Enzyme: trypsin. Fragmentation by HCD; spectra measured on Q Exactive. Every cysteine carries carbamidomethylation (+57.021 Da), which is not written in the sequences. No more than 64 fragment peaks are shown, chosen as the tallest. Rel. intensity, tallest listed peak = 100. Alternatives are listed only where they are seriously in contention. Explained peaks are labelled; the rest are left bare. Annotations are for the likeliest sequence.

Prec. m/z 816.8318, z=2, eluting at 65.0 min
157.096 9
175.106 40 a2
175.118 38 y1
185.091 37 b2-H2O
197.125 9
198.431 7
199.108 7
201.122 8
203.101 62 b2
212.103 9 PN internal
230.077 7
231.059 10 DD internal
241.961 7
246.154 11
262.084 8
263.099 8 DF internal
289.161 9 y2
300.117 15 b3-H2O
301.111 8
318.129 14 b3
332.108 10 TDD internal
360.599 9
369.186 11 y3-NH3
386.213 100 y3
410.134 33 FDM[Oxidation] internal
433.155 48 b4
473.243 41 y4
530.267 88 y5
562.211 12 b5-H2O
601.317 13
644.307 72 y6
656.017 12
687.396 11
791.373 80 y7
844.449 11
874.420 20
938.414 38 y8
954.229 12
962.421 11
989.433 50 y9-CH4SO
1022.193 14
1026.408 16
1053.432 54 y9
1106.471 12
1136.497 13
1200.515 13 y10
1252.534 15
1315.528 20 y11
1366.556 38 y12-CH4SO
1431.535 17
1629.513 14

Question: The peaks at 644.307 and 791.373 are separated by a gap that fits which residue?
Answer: The spacing comes out at 147.066. That corresponds to phenylalanine (F), residue mass 147.068.

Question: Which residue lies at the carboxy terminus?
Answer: The residue is arginine (R).

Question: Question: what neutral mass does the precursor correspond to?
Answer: That works out to 1631.649 Da: (m/z − 1.00728) × 2.

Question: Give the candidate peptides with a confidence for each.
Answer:
1. TTDDFDM[Oxidation]FNGSPNR 99%

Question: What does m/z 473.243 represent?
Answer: The identity of the m/z 473.243 peak is y4: the last 4 residues (SPNR), charge 1+.

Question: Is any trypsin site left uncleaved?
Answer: There are none.